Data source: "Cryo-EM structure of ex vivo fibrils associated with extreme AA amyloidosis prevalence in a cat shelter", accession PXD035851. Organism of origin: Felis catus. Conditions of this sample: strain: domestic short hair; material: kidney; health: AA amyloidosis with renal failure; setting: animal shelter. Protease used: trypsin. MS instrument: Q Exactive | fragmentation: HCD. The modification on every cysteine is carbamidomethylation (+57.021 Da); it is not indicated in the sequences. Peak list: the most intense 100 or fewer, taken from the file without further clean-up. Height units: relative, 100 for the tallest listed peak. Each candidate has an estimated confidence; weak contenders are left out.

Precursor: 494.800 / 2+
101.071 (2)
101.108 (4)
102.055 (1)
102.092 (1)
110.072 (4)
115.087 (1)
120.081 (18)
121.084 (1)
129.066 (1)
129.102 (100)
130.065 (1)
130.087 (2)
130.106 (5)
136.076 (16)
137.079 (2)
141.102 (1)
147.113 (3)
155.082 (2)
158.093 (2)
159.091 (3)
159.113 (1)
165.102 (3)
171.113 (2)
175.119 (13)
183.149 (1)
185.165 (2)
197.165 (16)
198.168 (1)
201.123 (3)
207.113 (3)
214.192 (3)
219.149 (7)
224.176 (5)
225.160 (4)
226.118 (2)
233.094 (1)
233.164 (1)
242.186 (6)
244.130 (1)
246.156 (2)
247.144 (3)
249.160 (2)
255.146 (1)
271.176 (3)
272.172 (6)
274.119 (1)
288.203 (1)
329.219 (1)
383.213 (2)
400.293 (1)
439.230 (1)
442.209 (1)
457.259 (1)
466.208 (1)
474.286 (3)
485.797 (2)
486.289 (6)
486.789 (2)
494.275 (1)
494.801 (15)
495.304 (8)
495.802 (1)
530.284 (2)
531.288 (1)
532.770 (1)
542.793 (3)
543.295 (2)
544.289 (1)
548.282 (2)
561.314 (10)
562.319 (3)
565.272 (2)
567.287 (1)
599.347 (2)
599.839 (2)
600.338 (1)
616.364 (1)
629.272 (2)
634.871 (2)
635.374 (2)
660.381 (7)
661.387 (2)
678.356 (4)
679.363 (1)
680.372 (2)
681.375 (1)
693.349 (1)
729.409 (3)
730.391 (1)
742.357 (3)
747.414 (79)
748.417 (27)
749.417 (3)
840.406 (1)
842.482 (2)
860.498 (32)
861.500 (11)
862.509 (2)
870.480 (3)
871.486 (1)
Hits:
1. KISVSWLR, 0.99
Calculated monoisotopic mass: 987.5866 Da | Explained intensity: 50% | Cleavages seen: 7 of 7 | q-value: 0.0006 | Source protein: Ig-like domain-containing protein (A0ABI7Y275) | Neutral mass: 987.585 Da | Order taken from the database: none
Interpreted peaks:
747.41 → y6
860.50 → y7
748.42 → y6 13C
494.80 → p++
175.12 → y1
861.50 → y7 13C
561.31 → y4
495.30 → p++ 13C
660.38 → y5
242.19 → b2
486.29 → p-NH3++
224.18 → b2-H2O
101.11 → a1
225.16 → b2-NH3
214.19 → a2
749.42 → y6 13C2
159.09 → Imm-W
201.12 → int. IS
474.29 → y3
271.18 → y2-NH3
562.32 → y4 13C
729.41 → y6-H2O
486.79 → p-NH3++ 13C
158.09 → y1-NH3
862.51 → y7 13C2
661.39 → y5 13C
842.48 → y7-H2O
485.80 → p-H2O++
249.16 → b5-H2O++
730.39 → y6-NH3
329.22 → b3
274.12 → int. SW
457.26 → y3-NH3
495.80 → p++ 13C2
544.29 → y4-NH3
288.20 → y2